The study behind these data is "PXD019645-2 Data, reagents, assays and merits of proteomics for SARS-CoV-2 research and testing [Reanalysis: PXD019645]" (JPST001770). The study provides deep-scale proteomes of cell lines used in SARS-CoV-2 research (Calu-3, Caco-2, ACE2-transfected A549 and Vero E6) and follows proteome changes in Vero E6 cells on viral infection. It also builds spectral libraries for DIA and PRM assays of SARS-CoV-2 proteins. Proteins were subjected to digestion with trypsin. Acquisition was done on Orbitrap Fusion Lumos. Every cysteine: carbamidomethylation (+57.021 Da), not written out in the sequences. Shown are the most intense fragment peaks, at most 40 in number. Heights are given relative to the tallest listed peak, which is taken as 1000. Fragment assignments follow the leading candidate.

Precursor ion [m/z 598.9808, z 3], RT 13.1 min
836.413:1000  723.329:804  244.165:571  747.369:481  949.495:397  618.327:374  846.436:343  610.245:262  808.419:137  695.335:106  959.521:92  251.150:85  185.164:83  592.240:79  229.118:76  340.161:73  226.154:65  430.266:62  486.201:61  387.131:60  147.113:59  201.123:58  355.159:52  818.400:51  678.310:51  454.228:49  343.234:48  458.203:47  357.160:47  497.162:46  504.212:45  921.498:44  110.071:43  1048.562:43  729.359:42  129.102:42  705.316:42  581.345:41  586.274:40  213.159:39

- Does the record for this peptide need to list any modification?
  None.

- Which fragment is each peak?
  147.113 = y1 +K, 244.165 = y2 +P, 343.234 = y3 +V, 430.266 = y4 +S, 618.327 = y6 +GM, 747.369 = y7 +E, 846.436 = y8 +V, 959.521 = y9 +L, 251.150 = b2 +LH, 610.245 = b5 +DED, 723.329 = b6 +L, 836.413 = b7 +L, 949.495 = b8 +L, 1048.562 = b9 +V, 129.102 = y1-H2O, 226.154 = y2-H2O, 729.359 = y7-H2O, 592.240 = b5-H2O, 705.316 = b6-H2O, 818.400 = b7-H2O, 695.335 = a6, 808.419 = a7, 921.498 = a8, 185.164 = internal LV-CO, 201.123 = internal DL-CO, 213.159 = internal LV, 229.118 = internal DL, 497.162 = internal HDED, 110.071 = imm H

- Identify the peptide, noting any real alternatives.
  LHDEDLLLVEGMSVPK
Match confidence: 0.99
Close rivals: none found